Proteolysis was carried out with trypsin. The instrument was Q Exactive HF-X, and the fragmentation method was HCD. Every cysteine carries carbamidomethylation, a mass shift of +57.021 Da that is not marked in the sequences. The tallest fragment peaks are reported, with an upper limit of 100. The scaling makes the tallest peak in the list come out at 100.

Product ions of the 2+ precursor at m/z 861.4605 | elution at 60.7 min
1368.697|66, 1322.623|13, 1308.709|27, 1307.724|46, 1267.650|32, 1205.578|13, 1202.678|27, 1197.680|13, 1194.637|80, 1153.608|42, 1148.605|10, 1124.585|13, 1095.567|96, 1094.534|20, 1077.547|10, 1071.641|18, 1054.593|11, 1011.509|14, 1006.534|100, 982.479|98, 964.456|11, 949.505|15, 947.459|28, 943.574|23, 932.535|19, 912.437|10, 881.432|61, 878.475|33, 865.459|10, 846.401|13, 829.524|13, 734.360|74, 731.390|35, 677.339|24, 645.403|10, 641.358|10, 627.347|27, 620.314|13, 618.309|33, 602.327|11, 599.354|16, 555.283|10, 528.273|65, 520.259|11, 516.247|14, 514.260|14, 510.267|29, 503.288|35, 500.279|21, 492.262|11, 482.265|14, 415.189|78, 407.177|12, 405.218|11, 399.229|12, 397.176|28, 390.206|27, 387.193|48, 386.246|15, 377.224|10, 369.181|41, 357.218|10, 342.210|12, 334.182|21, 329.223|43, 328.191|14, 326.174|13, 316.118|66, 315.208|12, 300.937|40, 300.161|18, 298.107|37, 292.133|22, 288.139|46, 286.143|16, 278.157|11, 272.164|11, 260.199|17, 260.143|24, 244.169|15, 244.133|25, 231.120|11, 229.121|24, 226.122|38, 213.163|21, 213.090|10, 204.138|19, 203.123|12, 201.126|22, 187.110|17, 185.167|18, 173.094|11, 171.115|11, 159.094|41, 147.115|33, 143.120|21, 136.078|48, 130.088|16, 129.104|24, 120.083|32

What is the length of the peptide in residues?
The peptide is 16 residues long.

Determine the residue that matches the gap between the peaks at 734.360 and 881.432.
The gap is 147.072, which matches phenylalanine (F), residue mass 147.068.

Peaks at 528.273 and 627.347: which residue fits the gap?
The residue matching the gap of 99.074 is valine (V), residue mass 99.068.

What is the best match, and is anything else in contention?
EADVIVLTFGGNDLMK
Chance of being right: 0.90
Not ruled out: none in contention

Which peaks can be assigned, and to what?
y1	147.115
y2	278.157
y5	620.314
y6	677.339
y7	734.360
y8	881.432
y9	982.479
y10	1095.567
y11	1194.637
y12	1307.724
b3	316.118
b4	415.189
b5	528.273
b6	627.347
y1-H2O	129.104
y1-NH3	130.088
y10-H2O	1077.547
b3-H2O	298.107
b4-H2O	397.176
b5-H2O	510.267
a2	173.094
a4	387.193
a5	500.279
int. ADV	286.143
int. DVI	328.191
int. ADVI	399.229
immonium F	120.083